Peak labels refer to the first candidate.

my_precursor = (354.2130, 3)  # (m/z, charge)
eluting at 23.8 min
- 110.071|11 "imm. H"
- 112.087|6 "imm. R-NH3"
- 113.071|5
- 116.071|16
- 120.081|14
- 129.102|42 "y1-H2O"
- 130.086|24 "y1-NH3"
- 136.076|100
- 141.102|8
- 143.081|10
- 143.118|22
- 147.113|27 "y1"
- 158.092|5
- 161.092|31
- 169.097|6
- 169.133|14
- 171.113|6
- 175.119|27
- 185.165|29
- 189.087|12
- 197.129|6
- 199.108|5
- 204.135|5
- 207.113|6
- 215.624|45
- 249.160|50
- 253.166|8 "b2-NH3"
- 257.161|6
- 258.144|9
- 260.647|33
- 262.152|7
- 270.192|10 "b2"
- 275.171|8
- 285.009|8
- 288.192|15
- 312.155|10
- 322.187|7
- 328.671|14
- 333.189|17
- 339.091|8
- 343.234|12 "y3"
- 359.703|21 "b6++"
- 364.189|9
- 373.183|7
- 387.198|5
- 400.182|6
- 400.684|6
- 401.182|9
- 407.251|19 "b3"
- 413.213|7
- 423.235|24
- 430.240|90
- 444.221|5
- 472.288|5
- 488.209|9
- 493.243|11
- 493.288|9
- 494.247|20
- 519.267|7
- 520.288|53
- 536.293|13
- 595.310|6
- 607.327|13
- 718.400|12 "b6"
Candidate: LRHPVDPVK
Estimated confidence: 0.50
Observed mass: 1059.617 Da

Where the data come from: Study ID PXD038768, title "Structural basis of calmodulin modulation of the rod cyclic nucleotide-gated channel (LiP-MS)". Sample from Bos taurus. Experimental condition: material: rod outer segment membranes. Proteolytic enzyme: trypsin. Recorded with HCD fragmentation (instrument: Orbitrap Exploris 480).